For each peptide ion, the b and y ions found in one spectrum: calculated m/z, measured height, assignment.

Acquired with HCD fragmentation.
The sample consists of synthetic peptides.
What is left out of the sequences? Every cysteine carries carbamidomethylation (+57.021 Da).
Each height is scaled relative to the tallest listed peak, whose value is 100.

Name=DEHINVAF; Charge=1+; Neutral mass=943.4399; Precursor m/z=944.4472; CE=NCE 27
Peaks
[829.4203,3] <y7>; [779.3682,47] <b7>; [708.3311,100] <b6>; [700.3777,9] <y6>; [609.2627,71] <b5>; [495.2198,53] <b4>; [382.1357,85] <b3>
//

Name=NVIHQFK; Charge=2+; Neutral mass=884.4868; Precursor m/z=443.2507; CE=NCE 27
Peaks
[771.4512,5] <y6>; [739.3886,3] <b6>; [672.3828,100] <y5>; [592.3202,3] <b5>; [559.2987,47] <y4>; [464.2616,3] <b4>; [422.2398,16] <y3>; [386.2292,12] <y6²⁺>
[336.6950,15] <y5²⁺>; [327.2027,6] <b3>; [294.1812,5] <y2>; [280.1530,5] <y4²⁺>; [214.1186,44] <b2>; [147.1128,7] <y1>
//

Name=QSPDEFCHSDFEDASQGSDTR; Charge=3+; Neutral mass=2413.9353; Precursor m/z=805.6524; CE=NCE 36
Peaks
[1551.6306,6] <y14>; [1414.5717,11] <y13>; [1327.5397,7] <y12>; [1212.5127,10] <y11>; [1100.4297,3] <y19²⁺>; [1065.4443,7] <y10>; [936.4017,20] <y9>; [821.3748,27] <y8>
[750.3376,32] <y7>; [663.3057,19] <y6>; [535.2471,31] <y5>; [478.2256,4] <y4>; [391.1936,5] <y3>; [276.1666,100] <y2>; [216.0979,16] <b2>; [175.1190,14] <y1>
//

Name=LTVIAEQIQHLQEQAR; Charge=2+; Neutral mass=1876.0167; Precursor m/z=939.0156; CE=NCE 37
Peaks
[1563.8237,20] <y13>; [1450.7397,89] <y12>; [1379.7026,61] <y11>; [1250.6600,48] <y10>; [1122.6014,46] <y9>; [1009.5174,85] <y8>; [882.4736,26] <y15²⁺>; [881.4588,72] <y7>
[744.3999,49] <y6>; [725.8735,15] <y12²⁺>; [631.3158,34] <y5>; [503.2572,20] <y4>; [498.3286,10] <b5>; [374.2146,21] <y3>; [314.2074,37] <b3>; [246.1561,11] <y2>
[215.1390,100] <b2>; [175.1190,60] <y1>
//

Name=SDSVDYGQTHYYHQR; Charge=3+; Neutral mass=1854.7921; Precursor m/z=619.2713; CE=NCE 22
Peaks
[884.8873,5] <y14²⁺>; [827.3738,68] <y13²⁺>; [783.8578,24] <y12²⁺>; [734.3237,100] <y11²⁺>; [676.8102,27] <y10²⁺>; [667.2570,1] <b6>; [595.2785,21] <y9²⁺>; [566.7678,1] <y8²⁺>
[504.1936,4] <b5>; [502.7385,2] <y7²⁺>; [389.1667,4] <b4>; [290.0983,12] <b3>; [203.0663,24] <b2>
//

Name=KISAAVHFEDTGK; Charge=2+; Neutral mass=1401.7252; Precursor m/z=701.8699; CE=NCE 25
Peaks
[1274.6376,22] <y12>; [1256.6270,15] <b12>; [1199.6055,11] <b11>; [1161.5535,100] <y11>; [1098.5579,47] <b10>; [1074.5215,15] <y10>; [1003.4843,22] <y9>; [983.5309,10] <b9>
[932.4472,31] <y8>; [833.3788,55] <y7>; [707.4199,13] <b7>; [696.3199,25] <y6>; [637.8224,55] <y12²⁺>; [628.8171,11] <b12²⁺>; [600.3064,9] <b11²⁺>; [581.2804,64] <y11²⁺>
[570.3610,25] <b6>; [549.2515,9] <y5>; [471.2926,13] <b5>; [400.2554,9] <b4>; [305.1819,63] <y3>; [242.1863,18] <b2>; [204.1343,10] <y2>; [147.1128,14] <y1>
//

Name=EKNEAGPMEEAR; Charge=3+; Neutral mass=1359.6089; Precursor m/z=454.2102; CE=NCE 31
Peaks
[860.3931,2] <y8>; [857.3822,1] <b8>; [789.3560,16] <y7>; [732.3345,24] <y6>; [635.2817,82] <y5>; [629.2889,14] <b6>; [616.2904,2] <y11²⁺>; [572.2675,1] <b5>
[558.2373,2] <b10²⁺>; [504.2412,100] <y4>; [501.2303,4] <b4>; [395.1816,5] <y7²⁺>; [375.1987,32] <y3>; [372.1878,1] <b3>; [366.6709,51] <y6²⁺>; [363.6745,2] <b7²⁺>
[318.1445,1] <y5²⁺>; [258.1448,3] <b2>; [246.1561,34] <y2>; [175.1190,14] <y1>
//

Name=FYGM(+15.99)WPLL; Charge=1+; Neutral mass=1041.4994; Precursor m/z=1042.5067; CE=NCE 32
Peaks
[798.3279,5] <b6>; [701.2752,22] <b5>; [528.3181,55] <y4>; [515.1959,98] <b4>; [368.1605,100] <b3>; [342.2387,81] <y3>; [311.1390,18] <b2>; [245.1860,11] <y2>
//